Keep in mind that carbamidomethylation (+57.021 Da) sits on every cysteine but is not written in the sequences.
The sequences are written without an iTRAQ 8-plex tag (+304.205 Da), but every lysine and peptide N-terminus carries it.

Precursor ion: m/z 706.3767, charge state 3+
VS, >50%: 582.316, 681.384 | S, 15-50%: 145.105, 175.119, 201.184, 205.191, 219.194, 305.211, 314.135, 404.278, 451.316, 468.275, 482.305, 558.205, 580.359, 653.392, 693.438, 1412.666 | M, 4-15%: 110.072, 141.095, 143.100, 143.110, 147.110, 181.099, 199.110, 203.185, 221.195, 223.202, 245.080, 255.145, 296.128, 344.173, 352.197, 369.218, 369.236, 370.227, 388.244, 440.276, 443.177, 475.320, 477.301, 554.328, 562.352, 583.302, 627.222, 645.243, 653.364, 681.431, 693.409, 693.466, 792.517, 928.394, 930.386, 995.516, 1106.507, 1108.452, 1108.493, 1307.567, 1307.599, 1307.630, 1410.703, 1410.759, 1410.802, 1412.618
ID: YNVPTDEDSVLEK
Confidence: 99%
Also possible: none found
Mods: only the fixed ones
Elemental formula: C79[13C]14H149N21[15N]2O32
Theoretical neutral mass: 2116.1149 Da
Share of listed intensity explained: 46%
Backbone bonds with an ion: 8 of 12
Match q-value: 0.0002
From protein: Microtubule-associated protein (MAP4, A0ABI8AQJ9)
Location: 618-630
Organism: Felis catus
Order not fixed by the main ion series: P4-D8
Annotated peaks:
451.316: y1
580.359: y2
693.438: y3
792.517: y4
440.276: y5^2
468.275: b1
582.316: b2
681.384: b3
562.352: y2-18
388.244: y4-17^2
1307.599: b9-18
653.392: a3
314.135: internal PTD
443.177: internal PTDE
558.205: internal PTDED
305.211: cleaved tag

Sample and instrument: Species: Felis catus. Sample details: time: 7 days post-infection. The sample was digested using trypsin. Mass spectrometer: TripleTOF 5600.